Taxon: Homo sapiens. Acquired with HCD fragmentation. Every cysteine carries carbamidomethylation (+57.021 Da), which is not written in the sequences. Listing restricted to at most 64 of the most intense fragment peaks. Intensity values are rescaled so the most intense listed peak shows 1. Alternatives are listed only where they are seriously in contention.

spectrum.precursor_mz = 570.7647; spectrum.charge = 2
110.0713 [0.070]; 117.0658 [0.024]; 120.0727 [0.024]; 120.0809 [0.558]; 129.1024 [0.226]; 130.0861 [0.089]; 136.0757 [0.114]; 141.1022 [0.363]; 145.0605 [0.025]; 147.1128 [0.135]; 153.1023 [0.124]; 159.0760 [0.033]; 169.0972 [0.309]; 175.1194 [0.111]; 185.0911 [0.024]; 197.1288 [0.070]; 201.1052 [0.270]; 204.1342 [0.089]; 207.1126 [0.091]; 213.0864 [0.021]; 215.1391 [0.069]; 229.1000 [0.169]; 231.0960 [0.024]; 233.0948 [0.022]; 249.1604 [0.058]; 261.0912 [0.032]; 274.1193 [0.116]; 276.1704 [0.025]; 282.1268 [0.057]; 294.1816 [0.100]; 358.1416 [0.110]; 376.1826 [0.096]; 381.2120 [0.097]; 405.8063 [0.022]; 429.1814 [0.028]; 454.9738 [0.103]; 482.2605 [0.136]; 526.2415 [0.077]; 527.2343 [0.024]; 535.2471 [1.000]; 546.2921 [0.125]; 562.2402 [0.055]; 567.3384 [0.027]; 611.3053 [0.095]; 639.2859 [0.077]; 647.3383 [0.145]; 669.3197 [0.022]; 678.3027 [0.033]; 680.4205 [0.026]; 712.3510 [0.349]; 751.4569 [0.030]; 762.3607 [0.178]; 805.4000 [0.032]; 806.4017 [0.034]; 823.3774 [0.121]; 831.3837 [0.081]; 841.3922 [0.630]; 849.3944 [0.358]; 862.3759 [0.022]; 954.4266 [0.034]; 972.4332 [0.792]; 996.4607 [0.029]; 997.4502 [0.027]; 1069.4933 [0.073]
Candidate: APMETETSFK (0.99)
Modifications: none; Molecular formula: C49H77N11O18S; Theoretical neutral mass: 1139.5169 Da; Mass error: -1.8 ppm; Intensity explained: 70%; From protein: Heat shock 70 kDa protein 4L (HSPA4L, O95757); Residues: 510-519
Peak assignments:
110.0713 [0.070] "none"; 117.0658 [0.024] "none"; 120.0727 [0.024] "none"; 120.0809 [0.558] "immonium F"; 129.1024 [0.226] "y(1)-H2O"; 130.0861 [0.089] "y(1)-NH3"; 136.0757 [0.114] "none"; 141.1022 [0.363] "a(2)"; 145.0605 [0.025] "none"; 147.1128 [0.135] "y(1)"; 153.1023 [0.124] "none"; 159.0760 [0.033] "none"; 169.0972 [0.309] "b(2)"; 175.1194 [0.111] "none"; 185.0911 [0.024] "none"; 197.1288 [0.070] "none"; 201.1052 [0.270] "int PM-CO"; 204.1342 [0.089] "none"; 207.1126 [0.091] "none"; 213.0864 [0.021] "int ET-H2O"; 215.1391 [0.069] "none"; 229.1000 [0.169] "int PM"; 231.0960 [0.024] "int ET"; 233.0948 [0.022] "int ME-CO"; 249.1604 [0.058] "none"; 261.0912 [0.032] "int ME"; 274.1193 [0.116] "none"; 276.1704 [0.025] "y(2)-H2O"; 282.1268 [0.057] "b(3)-H2O"; 294.1816 [0.100] "y(2)"; 358.1416 [0.110] "int PME"; 376.1826 [0.096] "none"; 381.2120 [0.097] "y(3)"; 405.8063 [0.022] "none"; 429.1814 [0.028] "b(4)"; 454.9738 [0.103] "none"; 482.2605 [0.136] "y(4)"; 526.2415 [0.077] "y(9)-H2O(2+)"; 527.2343 [0.024] "none"; 535.2471 [1.000] "y(9)(2+)"; 546.2921 [0.125] "none"; 562.2402 [0.055] "none"; 567.3384 [0.027] "none"; 611.3053 [0.095] "y(5)"; 639.2859 [0.077] "none"; 647.3383 [0.145] "none"; 669.3197 [0.022] "none"; 678.3027 [0.033] "none"; 680.4205 [0.026] "none"; 712.3510 [0.349] "y(6)"; 751.4569 [0.030] "none"; 762.3607 [0.178] "none"; 805.4000 [0.032] "none"; 806.4017 [0.034] "none"; 823.3774 [0.121] "y(7)-H2O"; 831.3837 [0.081] "none"; 841.3922 [0.630] "y(7)"; 849.3944 [0.358] "none"; 862.3759 [0.022] "none"; 954.4266 [0.034] "y(8)-H2O"; 972.4332 [0.792] "y(8)"; 996.4607 [0.029] "none"; 997.4502 [0.027] "none"; 1069.4933 [0.073] "y(9)"